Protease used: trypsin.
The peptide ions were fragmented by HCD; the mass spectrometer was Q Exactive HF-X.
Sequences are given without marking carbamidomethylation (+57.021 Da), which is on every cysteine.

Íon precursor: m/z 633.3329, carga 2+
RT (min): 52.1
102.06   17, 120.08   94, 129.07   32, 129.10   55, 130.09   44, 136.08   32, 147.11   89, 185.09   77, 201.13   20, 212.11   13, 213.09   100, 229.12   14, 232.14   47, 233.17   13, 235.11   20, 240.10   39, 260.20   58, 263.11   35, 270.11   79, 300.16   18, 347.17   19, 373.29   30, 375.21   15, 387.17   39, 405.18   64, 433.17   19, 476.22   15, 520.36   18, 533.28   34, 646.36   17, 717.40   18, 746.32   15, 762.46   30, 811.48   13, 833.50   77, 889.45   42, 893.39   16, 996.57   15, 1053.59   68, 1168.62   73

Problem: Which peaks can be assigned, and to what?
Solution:
147.11	y1 +K
260.20	y2 +I
373.29	y3 +L
520.36	y4 +F
762.46	y6 +QN
833.50	y7 +A
996.57	y8 +Y
1053.59	y9 +G
1168.62	y10 +D
213.09	b2 +PD
270.11	b3 +G
746.32	b7
893.39	b8 +F
129.10	y1-H2O
130.09	y1-NH3
185.09	a2
235.11	int. YA
375.21	int. NFL
120.08	imm. F
136.08	imm. Y

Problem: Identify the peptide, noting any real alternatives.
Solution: PDGYAQNFLIK
Confidence: 0.90
Other contenders: n/a

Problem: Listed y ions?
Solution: y1, y2, y3, y4, y6, y7, y8, y9 and y10.

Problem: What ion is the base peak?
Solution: The ion observed at m/z 213.09 is b2. It represents the first 2 residues (PD), charge 1+.